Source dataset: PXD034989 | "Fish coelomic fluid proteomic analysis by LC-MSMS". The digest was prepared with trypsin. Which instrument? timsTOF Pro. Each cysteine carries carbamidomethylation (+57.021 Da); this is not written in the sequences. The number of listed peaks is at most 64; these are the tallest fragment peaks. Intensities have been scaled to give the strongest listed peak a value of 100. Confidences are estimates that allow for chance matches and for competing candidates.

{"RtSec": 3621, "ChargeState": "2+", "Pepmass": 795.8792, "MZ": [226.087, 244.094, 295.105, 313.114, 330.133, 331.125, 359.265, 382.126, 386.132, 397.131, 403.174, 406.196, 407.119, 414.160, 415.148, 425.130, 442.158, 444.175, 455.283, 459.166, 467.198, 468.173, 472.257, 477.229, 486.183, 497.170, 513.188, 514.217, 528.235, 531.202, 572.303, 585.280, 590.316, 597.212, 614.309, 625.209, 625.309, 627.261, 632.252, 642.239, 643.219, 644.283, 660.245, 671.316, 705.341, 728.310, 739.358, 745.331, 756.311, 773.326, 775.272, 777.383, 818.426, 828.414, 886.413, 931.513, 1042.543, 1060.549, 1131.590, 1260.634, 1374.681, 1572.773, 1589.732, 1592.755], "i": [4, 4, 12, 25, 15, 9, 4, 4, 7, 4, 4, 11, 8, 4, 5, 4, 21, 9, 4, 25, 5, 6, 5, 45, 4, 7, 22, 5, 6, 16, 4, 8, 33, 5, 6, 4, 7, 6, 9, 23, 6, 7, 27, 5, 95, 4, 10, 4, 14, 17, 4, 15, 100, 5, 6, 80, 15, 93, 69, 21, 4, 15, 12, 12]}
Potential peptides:
1) ESNEAELLDIAGDSK (confidence 99%)
Modified residues: none
Chemical formula: C65H107N17O29
Calculated monoisotopic mass: 1589.7421 Da
Explained intensity: 75%
Backbone bonds with an ion: 10 of 14
Residues the ladder does not order: E1-S2, G12-K15
What each peak is:
- 244.094: int. NE
- 313.114: b3-18
- 331.125: b3
- 406.196: y4
- 442.158: b4-18
- 444.175: int. NEAE
- 455.283: int. LLDI
- 477.229: y5
- 513.188: b5-18
- 531.202: b5
- 572.303: y6-18
- 590.316: y6
- 632.252: a6
- 642.239: b6-18
- 643.219: b6-17
- 660.245: b6
- 705.341: y7
- 756.311: b7-17
- 773.326: b7
- 818.426: y8
- 886.413: b8
- 931.513: y9
- 1042.543: y10-18
- 1060.549: y10
- 1131.590: y11
- 1260.634: y12
- 1374.681: y13